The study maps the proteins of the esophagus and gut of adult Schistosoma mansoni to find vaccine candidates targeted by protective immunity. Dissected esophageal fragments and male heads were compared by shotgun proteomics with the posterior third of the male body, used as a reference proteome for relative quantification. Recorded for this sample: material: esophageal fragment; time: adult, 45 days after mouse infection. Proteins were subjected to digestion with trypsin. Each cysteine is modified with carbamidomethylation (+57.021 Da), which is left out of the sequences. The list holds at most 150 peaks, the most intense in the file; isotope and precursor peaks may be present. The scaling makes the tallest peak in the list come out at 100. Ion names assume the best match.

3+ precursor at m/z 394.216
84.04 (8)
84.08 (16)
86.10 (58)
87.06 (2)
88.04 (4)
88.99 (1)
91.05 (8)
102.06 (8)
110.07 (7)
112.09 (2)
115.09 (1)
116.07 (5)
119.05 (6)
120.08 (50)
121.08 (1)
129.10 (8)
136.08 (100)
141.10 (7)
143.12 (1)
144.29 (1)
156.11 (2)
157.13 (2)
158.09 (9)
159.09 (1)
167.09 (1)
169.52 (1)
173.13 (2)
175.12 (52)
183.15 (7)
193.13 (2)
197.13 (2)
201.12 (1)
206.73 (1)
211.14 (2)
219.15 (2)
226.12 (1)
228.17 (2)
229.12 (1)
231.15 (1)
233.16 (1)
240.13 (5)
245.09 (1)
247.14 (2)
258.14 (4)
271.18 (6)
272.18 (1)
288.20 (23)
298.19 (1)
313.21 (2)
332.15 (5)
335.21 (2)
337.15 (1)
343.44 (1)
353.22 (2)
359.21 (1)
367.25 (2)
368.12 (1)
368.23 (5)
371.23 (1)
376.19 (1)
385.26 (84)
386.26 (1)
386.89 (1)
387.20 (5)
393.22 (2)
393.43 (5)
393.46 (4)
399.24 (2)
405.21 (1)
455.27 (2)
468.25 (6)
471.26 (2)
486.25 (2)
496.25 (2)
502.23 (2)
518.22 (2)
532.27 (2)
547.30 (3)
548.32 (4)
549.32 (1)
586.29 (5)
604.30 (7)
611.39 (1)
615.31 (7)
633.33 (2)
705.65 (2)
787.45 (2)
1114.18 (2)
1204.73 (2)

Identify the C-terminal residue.
Arginine, i.e. R.

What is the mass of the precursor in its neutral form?
That works out to 1179.626 Da: (m/z − 1.00728) × 3.

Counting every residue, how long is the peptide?
It contains 9 residues.

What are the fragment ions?
175.12 y1, 288.20 y2, 385.26 y3, 193.13 y3++, 548.32 y4, 258.14 b2, 371.23 b3, 486.25 b4, 633.33 b5, 158.09 y1-NH3, 271.18 y2-NH3, 367.25 y3-H2O, 368.23 y3-NH3, 240.13 b2-H2O, 353.22 b3-H2O, 468.25 b4-H2O, 615.31 b5-H2O, 102.06 a1, 183.15 internal-PL-CO, 201.12 internal-LD-CO, 211.14 internal-PL, 229.12 internal-LD, 376.19 internal-LDF, 84.04 imm. E-H2O, 84.08 imm. K-NH3, 86.10 imm. L/I, 88.04 imm. D, 112.09 imm. R-NH3, 120.08 imm. F, 136.08 imm. Y, 121.08 imm. F M+1, 386.26 y3 M+1, 549.32 y4 M+1

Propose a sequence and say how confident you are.
EKLDFYPLR
ID confidence: confident

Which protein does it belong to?
ATP-diphosphohydrolase 1 (ATPDase1, Q7YTA4), residues 253 to 261.

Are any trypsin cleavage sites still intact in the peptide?
It contains 1, located after K2.